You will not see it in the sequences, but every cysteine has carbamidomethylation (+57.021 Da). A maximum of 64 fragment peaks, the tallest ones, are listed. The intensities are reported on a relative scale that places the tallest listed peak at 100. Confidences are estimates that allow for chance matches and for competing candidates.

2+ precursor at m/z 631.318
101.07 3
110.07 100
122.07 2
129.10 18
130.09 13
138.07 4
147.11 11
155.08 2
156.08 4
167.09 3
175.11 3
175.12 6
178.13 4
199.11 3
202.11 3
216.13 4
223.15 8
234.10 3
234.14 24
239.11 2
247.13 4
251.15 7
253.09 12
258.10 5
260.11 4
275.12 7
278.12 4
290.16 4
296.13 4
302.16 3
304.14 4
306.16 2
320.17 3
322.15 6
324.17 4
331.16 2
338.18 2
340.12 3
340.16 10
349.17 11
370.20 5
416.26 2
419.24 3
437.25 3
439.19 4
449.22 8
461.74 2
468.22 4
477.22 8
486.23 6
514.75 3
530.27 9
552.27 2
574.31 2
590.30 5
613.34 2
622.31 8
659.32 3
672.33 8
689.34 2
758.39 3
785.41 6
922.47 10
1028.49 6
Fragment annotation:
147.11 → y1 +K
234.14 → y2 +S
349.17 → y3 +N(deam)
486.23 → y4 +H
672.33 → y6 +SV
785.41 → y7 +I
922.47 → y8 +H
461.74 → y8 2+
530.27 → y9 2+ +H
340.16 → b3 +TTH
477.22 → b4 +H
590.30 → b5 +I
1028.49 → b9
514.75 → b9 2+
129.10 → y1-H2O
130.09 → y1-NH3
216.13 → y2-H2O
331.16 → y3-H2O
468.22 → y4-H2O
322.15 → b3-H2O
659.32 → b6-H2O
758.39 → b7-H2O
175.11 → a2
449.22 → a4
622.31 → precursor-H2O 2+
223.15 → internal HI-CO
239.11 → internal TH
247.13 → internal HH-CO
251.15 → internal HI
253.09 → internal HN(deam)
275.12 → internal HH
306.16 → internal SVH-H2O
320.17 → internal HIS-H2O
324.17 → internal SVH
338.18 → internal HIS
340.12 → internal HN(deam)S
437.25 → internal HISV
439.19 → internal SVHN(deam)
110.07 → immonium H
Matches:
  TTHHISVHN(deam)SK (99%)
Elemental formula: C53H84N18O18
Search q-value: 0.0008
Observed mass: 1260.621 Da

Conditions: The sample was taken from Brugia malayi. Sample details: material: microfilariae; time: microfilariae; treatment: PNGase F deglycosylation in 18O water; extract: total tryptic peptides (no enrichment). Digestion was done with trypsin. Run on Q Exactive, fragmented with HCD.